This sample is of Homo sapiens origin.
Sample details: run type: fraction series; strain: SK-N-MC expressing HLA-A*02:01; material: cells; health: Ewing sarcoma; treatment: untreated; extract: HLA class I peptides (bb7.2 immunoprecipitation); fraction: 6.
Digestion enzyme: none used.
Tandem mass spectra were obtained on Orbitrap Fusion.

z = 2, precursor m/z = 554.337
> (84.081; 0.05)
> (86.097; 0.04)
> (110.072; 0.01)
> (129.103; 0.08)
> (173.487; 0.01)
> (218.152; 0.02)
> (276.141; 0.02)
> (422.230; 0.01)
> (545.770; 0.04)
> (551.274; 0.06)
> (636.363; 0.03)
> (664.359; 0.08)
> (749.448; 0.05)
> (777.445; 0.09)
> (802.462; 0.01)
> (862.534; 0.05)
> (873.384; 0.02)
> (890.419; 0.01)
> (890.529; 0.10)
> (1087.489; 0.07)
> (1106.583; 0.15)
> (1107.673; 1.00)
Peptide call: RQHEIILKA
Match confidence: 0.99
Protein match: YLP motif-containing protein 1 (YLPM1, P49750)
Position in protein: 1451-1459
Protein's organism: Homo sapiens
Observed mass: 1106.659 Da
Peak identities: 84.081 (Imm-K-NH3); 86.097 (Imm-L/I); 110.072 (Imm-H); 218.152 (y2); 276.141 (b4²⁺); 422.230 (b3); 551.274 (b4); 636.363 (a5); 664.359 (b5); 749.448 (a6); 777.445 (b6); 862.534 (a7); 890.529 (b7); 1107.673 (p)